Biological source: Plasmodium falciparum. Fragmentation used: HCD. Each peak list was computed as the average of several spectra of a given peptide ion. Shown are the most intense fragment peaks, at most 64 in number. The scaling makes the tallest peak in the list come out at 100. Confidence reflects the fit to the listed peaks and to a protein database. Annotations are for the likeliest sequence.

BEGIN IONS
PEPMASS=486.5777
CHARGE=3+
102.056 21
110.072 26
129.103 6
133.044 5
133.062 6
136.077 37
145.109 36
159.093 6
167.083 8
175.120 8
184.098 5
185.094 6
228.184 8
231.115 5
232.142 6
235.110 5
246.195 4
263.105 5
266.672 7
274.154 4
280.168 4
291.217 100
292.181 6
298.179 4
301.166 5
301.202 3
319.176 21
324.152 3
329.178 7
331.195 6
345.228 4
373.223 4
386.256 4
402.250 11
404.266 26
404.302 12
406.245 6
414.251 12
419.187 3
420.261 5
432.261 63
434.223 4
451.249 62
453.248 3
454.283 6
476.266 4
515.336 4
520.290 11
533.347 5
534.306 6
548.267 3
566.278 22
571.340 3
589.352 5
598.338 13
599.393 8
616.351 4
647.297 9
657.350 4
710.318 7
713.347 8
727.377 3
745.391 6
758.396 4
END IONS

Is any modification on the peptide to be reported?
Yes, the peptide is modified: an iTRAQ 4-plex tag on the N-terminus, carbamidomethylation on C9 and an iTRAQ 4-plex tag on K10.

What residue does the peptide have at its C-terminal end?
Residue: lysine (K).

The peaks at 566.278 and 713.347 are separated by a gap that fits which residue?
Measured gap 147.069 versus residue mass 147.068: a match to phenylalanine (F).

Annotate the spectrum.
291.22 y1 +K[+144.1021]
451.25 y2 +C[+57.0215]
566.28 y3 +D
713.35 y4 +F
232.14 b1 +[+144.1021]-S
319.18 b2 +S
432.26 b3 +L
616.35 b5 +PS
745.39 b6 +E
434.22 y2-NH3
548.27 y3-H2O
301.17 b2-H2O
414.25 b3-H2O
598.34 b5-H2O
727.38 b6-H2O
404.27 a3
167.08 internal PS-H2O
185.09 internal PS
235.11 internal FD-CO
263.11 internal FD
280.17 internal SLP-H2O
298.18 internal SLP
102.06 imm E
133.04 imm C(cam)
145.11 tag ion

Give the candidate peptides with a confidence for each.
[+144.1021]-SSLPSEFDC[+57.0215]K[+144.1021]
Estimated probability: 99%

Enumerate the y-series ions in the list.
y1, y2, y3 and y4.